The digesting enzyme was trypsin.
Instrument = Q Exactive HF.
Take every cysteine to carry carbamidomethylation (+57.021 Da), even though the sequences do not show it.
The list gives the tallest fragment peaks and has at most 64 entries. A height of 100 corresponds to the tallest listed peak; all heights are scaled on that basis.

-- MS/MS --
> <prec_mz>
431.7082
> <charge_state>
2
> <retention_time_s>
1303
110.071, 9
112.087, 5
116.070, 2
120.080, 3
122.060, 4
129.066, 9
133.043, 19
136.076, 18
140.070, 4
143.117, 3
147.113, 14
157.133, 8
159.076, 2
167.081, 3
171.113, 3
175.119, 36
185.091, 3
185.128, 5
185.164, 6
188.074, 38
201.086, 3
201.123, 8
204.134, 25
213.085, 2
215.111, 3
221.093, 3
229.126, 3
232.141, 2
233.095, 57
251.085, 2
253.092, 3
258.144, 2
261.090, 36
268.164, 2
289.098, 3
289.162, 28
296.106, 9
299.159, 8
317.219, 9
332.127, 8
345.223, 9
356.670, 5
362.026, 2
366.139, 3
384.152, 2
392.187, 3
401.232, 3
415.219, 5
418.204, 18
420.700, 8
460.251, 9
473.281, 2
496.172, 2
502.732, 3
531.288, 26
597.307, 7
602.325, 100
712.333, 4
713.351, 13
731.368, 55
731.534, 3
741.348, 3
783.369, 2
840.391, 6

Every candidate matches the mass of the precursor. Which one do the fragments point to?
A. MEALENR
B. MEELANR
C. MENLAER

MEALENR, choice A. In terms of matched b and y ions, the counts are 8 for A, 6 for B and 4 for C.

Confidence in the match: 99%
Fragment assignments: 112.087 Imm-R-NH3; 157.133 AL-CO internal; 175.119 y1; 185.128 AL internal; 201.086 EA internal; 233.095 a2; 261.090 b2; 289.162 y2; 332.127 b3; 418.204 y3; 531.288 y4; 602.325 y5; 713.351 y6-H2O; 731.368 y6